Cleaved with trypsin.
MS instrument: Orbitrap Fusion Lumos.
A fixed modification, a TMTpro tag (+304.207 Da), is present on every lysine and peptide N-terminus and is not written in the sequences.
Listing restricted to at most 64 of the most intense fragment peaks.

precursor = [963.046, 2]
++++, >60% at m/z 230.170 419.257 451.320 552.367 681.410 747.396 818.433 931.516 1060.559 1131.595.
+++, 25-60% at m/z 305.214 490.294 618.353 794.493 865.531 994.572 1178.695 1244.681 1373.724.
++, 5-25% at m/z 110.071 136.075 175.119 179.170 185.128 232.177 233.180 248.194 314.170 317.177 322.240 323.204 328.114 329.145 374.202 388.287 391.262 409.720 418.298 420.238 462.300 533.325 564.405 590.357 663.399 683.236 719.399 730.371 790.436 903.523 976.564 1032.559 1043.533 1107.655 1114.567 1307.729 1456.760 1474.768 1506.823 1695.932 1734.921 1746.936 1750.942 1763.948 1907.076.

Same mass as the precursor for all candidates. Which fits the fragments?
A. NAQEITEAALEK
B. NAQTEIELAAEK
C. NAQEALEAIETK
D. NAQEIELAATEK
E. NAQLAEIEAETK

C.

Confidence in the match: high
Annotated peaks: 451.320 [y1], 552.367 [y2], 681.410 [y3], 794.493 [y4], 865.531 [y5], 994.572 [y6], 1107.655 [y7], 1178.695 [y8], 1307.729 [y9], 1506.823 [y11], 419.257 [b1], 490.294 [b2], 618.353 [b3], 747.396 [b4], 818.433 [b5], 931.516 [b6], 1060.559 [b7], 1131.595 [b8], 1244.681 [b9], 1373.724 [b10], 1474.768 [b11], 663.399 [y3-H2O], 976.564 [y6-H2O], 730.371 [b4-NH3], 1043.533 [b7-NH3], 1114.567 [b8-NH3], 1456.760 [b11-H2O], 391.262 [a1], 462.300 [a2], 590.357 [a3], 719.399 [a4], 790.436 [a5], 903.523 [a6], 1032.559 [a7], 185.128 [internal AL], 314.170 [internal EAL], 329.145 [internal AQE], 305.214 [intact tag]